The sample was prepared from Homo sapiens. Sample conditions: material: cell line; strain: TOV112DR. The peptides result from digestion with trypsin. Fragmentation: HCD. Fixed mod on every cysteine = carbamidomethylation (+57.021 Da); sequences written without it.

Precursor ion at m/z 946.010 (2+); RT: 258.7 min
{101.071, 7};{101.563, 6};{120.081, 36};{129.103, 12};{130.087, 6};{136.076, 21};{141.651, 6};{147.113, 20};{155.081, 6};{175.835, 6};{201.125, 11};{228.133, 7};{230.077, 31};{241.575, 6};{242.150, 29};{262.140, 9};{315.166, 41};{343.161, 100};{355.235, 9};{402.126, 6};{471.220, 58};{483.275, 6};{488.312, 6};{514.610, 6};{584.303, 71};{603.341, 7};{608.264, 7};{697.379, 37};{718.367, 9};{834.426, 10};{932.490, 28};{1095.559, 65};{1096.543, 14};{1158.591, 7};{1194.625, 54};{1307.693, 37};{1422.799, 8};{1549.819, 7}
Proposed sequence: (+43.01)-ADIQLLVYTIDDLIDK (firm)
PTMs: carbamylation on the N-terminus | Formula: C85H139N19O29
Interpreted peaks: 101.071 -> Q immonium; 129.103 -> y1-18; 130.087 -> y1-17; 136.076 -> Y immonium; 147.113 -> y1; 230.077 -> b2; 242.150 -> internal IQ; 262.140 -> y2; 315.166 -> a3; 343.161 -> b3; 355.235 -> internal IQL; 471.220 -> b4; 488.312 -> y4; 584.303 -> b5; 603.341 -> y5; 697.379 -> b6; 718.367 -> y6; 932.490 -> y8; 1095.559 -> y9; 1194.625 -> y10; 1307.693 -> y11